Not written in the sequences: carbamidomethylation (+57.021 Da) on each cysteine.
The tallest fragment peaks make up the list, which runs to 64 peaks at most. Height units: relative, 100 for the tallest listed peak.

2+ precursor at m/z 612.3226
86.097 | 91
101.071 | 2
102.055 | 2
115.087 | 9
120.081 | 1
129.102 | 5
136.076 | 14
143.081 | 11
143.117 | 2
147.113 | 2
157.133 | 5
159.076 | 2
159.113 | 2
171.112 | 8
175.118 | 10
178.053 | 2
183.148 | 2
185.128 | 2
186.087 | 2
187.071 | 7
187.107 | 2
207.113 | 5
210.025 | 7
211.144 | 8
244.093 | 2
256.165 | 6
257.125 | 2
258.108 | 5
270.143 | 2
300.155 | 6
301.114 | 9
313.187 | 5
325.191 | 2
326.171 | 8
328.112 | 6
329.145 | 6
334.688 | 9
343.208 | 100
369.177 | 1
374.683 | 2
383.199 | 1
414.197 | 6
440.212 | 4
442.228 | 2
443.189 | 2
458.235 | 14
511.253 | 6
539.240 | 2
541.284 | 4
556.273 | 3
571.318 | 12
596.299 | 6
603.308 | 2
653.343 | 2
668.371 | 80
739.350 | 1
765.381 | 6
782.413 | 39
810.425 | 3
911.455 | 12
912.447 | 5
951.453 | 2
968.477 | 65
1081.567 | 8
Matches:
- AAIGENPLDPAR (near certain)
Mods: none
Formula: C52H86N16O18
Error: +0.0 ppm
Share of listed intensity explained: 86%
Bonds covered: 9 of 11
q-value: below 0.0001
Order not fixed by the main ion series: P10-A11
Explained peaks:
mz,ion
86.097,imm L/I
102.055,imm E
115.087,a(2)
143.081,b(2)
143.117,internal-IG-CO
157.133,internal-AI-CO
159.076,internal-GE-CO
171.112,internal-IG
175.118,y(1)
183.148,internal-PL-CO
185.128,internal-AI
187.071,internal-GE
211.144,internal-PL
244.093,internal-EN
256.165,b(3)
300.155,internal-IGE
301.114,internal-GEN
313.187,b(4)
326.171,internal-PLD
334.688,y(6)²⁺
343.208,y(3)
383.199,y(7)-NH3²⁺
414.197,internal-IGEN
440.212,internal-NPLD
442.228,b(5)
458.235,y(4)
539.240,b(6)-NH3
541.284,y(10)²⁺
556.273,b(6)
571.318,y(5)
668.371,y(6)
765.381,y(7)-NH3
782.413,y(7)
911.455,y(8)
951.453,y(9)-NH3
968.477,y(9)
1081.567,y(10)

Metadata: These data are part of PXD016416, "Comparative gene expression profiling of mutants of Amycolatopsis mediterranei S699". The sample originates from Amycolatopsis mediterranei S699. Sample details: material: cells. Peptides were produced with trypsin as the protease. Spectrometer: Q Exactive.